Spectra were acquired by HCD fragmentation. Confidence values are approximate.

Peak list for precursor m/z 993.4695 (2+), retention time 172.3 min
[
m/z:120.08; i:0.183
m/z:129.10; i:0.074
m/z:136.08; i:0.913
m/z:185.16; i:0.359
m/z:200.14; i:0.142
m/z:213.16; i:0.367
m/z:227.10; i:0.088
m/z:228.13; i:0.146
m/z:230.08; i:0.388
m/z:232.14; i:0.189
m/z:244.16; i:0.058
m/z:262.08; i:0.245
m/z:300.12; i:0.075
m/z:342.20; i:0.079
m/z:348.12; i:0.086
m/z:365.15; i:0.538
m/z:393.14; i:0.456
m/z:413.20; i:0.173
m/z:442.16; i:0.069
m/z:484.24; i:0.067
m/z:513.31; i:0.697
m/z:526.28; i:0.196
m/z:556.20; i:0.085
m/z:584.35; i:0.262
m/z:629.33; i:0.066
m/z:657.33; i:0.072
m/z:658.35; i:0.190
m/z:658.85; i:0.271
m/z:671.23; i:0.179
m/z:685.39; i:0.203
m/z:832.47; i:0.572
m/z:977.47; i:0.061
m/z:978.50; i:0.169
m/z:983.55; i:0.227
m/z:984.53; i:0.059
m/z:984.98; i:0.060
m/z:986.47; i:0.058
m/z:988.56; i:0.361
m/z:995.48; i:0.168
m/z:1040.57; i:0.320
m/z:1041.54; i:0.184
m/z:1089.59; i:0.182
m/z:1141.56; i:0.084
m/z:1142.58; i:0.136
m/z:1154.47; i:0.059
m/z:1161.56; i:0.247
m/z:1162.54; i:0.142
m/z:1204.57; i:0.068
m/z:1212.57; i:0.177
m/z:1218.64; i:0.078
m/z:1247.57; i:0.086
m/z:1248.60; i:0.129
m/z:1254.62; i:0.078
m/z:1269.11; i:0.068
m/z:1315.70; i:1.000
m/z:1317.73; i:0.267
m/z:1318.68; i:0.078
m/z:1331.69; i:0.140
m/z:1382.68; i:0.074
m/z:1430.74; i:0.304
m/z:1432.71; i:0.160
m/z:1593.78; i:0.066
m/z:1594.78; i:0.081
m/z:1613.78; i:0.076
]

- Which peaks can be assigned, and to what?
  232.14: y2 | 513.31: y5 | 584.35: y6 | 685.39: y7 | 832.47: y8 | 988.56: y10 | 1089.59: y11 | 1218.64: y12 | 1315.70: y13 | 658.35: y13++ | 1430.74: y14 | 1593.78: y15 | 230.08: b3 | 393.14: b4 | 556.20: b5 | 671.23: b6 | 1154.47: b11 | 365.15: a4 | 227.10: internal PE | 442.16: internal YYD | 484.24: internal PETGV | 120.08: immonium F | 136.08: immonium Y | 658.85: y13++ iso1 | 1594.78: y15 iso1

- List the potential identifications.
  1) DGGYYDPETGVFTAPLAGR, firm

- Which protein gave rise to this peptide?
  EMILIN-1 (EMILIN1, Q9Y6C2), residues 896 to 914.

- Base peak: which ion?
  Peak m/z 1315.70 -> y13: the last 13 residues (PETGVFTAPLAGR), charge 1+.